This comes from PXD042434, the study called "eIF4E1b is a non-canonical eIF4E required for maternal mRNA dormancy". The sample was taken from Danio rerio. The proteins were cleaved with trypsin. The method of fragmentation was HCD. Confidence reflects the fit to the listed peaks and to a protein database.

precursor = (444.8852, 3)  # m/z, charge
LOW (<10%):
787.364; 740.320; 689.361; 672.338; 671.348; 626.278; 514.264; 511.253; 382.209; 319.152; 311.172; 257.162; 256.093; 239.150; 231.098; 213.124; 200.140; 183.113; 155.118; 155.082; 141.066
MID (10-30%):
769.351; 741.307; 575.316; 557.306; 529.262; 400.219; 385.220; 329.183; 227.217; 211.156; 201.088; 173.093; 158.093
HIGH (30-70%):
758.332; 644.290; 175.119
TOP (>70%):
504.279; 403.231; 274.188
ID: KAEAEDNATEVR [99%]
Mods: none | Chemical formula: C53H89N17O23 | Calculated monoisotopic mass: 1331.6317 Da | Intensity explained: 87% | Bond coverage: 10 of 11 | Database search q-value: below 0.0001 | Stretches of unproven order: K1-A2
Ion assignments: [(175.12, "y1"), (274.19, "y2"), (403.23, "y3"), (504.28, "y4"), (575.32, "y5"), (689.36, "y6"), (200.14, "b2"), (329.18, "b3"), (400.22, "b4"), (529.26, "b5"), (644.29, "b6"), (758.33, "b7"), (158.09, "y1-NH3"), (257.16, "y2-NH3"), (385.22, "y3-H2O"), (557.31, "y5-H2O"), (671.35, "y6-H2O"), (672.34, "y6-NH3"), (787.36, "y7-NH3"), (183.11, "b2-NH3"), (311.17, "b3-H2O"), (382.21, "b4-H2O"), (511.25, "b5-H2O"), (626.28, "b6-H2O"), (740.32, "b7-H2O"), (741.31, "b7-NH3"), (155.08, "int. AT-H2O"), (173.09, "int. AT"), (201.09, "int. AE"), (231.10, "int. TE")]